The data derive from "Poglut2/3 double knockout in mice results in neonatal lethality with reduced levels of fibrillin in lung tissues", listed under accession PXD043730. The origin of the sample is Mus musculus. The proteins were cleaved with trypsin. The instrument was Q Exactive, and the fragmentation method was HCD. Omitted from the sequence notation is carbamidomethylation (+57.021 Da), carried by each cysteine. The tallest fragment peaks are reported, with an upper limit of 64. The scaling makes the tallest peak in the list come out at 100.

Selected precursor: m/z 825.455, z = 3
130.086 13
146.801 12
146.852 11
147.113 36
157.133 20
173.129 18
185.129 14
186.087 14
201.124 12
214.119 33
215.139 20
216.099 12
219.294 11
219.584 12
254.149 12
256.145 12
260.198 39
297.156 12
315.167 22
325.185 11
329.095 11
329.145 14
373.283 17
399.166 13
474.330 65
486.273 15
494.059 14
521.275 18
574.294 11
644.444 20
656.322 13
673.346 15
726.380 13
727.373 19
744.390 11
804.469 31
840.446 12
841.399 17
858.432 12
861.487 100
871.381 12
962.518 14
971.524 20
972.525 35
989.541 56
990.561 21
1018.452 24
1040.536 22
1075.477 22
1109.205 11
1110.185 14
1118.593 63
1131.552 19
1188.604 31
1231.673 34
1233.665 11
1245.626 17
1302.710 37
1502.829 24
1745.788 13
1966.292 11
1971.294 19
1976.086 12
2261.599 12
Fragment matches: y1 at 147.113; y2 at 260.198; y3 at 373.283; y4 at 474.330; y6 at 644.444; y7 at 804.469; y8 at 861.487; y9 at 989.541; y10 at 1118.593; y11 at 1231.673; y12 at 1302.710; y14 at 1502.829; b2 at 214.119; b3 at 315.167; b7 at 673.346; b8 at 744.390; b9 at 858.432; b10 at 971.524; y1-NH3 at 130.086; y9-NH3 at 972.525; y9-H2O²⁺ at 486.273; b3-H2O at 297.156; b7-NH3 at 656.322; b8-H2O at 726.380; b9-NH3 at 841.399; b11-H2O at 1040.536; int(AL-CO) at 157.133; int(IS-CO) at 173.129; int(AL) at 185.129; int(AN) at 186.087; int(IS) at 201.124; int(TL) at 215.139; int(NT) at 216.099
Leading candidate: VNTSSALANISLALEQGCAVTLLK as its M+1 isotope, high, 90%
Modified residues: only the fixed ones; Calculated mass: 2472.3258 Da; Measured neutral mass: 2473.343 Da (M+1 peak)